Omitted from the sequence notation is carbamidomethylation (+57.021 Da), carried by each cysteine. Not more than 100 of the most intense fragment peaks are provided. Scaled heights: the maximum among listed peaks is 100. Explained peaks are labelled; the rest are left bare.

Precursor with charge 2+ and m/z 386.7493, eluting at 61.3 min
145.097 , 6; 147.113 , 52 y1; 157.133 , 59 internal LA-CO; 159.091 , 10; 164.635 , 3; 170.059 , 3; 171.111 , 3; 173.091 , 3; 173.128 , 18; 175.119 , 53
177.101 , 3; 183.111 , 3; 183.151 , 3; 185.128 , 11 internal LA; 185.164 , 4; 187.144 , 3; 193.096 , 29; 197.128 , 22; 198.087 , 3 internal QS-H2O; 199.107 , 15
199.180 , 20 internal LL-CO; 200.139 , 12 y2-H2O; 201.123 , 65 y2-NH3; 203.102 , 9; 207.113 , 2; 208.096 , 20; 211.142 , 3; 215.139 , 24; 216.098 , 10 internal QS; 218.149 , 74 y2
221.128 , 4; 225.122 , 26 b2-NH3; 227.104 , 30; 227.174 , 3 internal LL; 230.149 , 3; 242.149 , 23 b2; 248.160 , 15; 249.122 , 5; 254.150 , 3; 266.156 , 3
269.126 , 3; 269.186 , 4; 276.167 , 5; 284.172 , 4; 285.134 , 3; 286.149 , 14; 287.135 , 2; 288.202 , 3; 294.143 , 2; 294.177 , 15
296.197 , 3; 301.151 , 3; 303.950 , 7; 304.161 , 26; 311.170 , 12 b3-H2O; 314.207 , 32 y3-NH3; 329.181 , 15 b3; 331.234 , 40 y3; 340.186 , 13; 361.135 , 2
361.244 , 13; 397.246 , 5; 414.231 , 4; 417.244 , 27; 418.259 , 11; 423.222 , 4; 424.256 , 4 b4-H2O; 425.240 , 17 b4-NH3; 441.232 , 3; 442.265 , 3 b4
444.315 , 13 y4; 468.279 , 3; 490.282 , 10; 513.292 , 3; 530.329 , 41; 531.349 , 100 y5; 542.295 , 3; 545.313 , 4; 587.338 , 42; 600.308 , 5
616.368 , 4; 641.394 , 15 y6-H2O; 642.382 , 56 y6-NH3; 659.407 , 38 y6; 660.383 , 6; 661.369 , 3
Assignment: LQSLLAK
Reliability: almost certain
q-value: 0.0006
Protein: Cytoplasmic dynein 1 light intermediate chain 1 (DYNC1LI1, Q9Y6G9)
Organism: Homo sapiens

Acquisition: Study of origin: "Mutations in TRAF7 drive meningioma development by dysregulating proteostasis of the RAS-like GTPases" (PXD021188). The specimen is from Homo sapiens. The study asks how loss of the E3 ubiquitin ligase TRAF7, mutated in meningioma, rewires the proteome of primary meningeal cells. These shotgun proteome runs likely compare TRAF7 knockdown (shTRAF7) with GFP control knockdown (shGFP), in triplicate. Sample details: material: primary meningeal cells; extract: tryptic digest, total proteome. Digestion enzyme: trypsin. The mass spectrometer used for acquisition was Q Exactive HF.